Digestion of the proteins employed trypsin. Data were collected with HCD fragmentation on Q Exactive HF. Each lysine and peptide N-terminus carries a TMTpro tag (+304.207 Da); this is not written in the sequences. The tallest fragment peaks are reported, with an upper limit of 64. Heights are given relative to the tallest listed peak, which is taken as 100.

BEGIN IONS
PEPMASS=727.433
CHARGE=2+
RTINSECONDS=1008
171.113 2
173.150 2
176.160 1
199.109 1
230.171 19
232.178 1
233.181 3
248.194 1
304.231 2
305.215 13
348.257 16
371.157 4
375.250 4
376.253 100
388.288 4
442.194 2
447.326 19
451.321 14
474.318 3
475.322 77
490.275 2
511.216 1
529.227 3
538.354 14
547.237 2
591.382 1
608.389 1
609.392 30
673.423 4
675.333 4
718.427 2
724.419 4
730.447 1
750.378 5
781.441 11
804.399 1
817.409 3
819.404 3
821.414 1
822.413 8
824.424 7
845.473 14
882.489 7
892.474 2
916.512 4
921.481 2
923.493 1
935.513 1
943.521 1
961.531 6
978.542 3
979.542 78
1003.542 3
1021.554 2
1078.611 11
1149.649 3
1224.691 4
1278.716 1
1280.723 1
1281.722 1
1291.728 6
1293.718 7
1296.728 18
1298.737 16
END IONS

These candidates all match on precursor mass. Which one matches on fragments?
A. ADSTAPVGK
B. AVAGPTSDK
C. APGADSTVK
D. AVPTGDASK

AVPTGDASK (D). The counts of b and y ions that match are 4 for A, 7 for B, 4 for C and 16 for D.

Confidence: secure, 99%
Annotation:
m/z 376.253: b1
m/z 979.542: y7
m/z 475.322: b2
m/z 609.392: y3
m/z 447.326: a2
m/z 348.257: a1
m/z 845.473: b6
m/z 451.321: y1
m/z 538.354: y2
m/z 305.215: intact tag
m/z 781.441: y5
m/z 1078.611: y8
m/z 882.489: y6
m/z 961.531: y7-H2O
m/z 724.419: y4
m/z 371.157: internal-PTGD
m/z 673.423: b4
m/z 916.512: b7
m/z 1003.542: b8
m/z 529.227: internal-PTGDAS
m/z 490.275: y7^2
m/z 442.194: internal-PTGDA
m/z 718.427: p-H2O^2
m/z 171.113: internal-PT-CO
m/z 730.447: b5
m/z 199.109: internal-PT
m/z 591.382: y3-H2O